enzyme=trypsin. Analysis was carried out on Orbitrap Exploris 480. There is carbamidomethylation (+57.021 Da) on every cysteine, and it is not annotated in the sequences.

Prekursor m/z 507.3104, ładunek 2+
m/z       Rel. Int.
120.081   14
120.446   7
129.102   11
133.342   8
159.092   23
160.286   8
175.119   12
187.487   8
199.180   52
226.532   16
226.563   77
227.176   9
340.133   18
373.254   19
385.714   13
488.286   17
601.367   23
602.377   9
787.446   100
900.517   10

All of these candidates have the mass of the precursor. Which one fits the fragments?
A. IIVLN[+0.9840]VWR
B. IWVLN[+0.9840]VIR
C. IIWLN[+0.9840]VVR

The answer is C.

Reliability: 0.99
Explained peaks:
159.092,immonium W
175.119,y1
199.180,a2
227.176,b2
373.254,y3
385.714,y6-NH3^2+
488.286,y4
601.367,y5
787.446,y6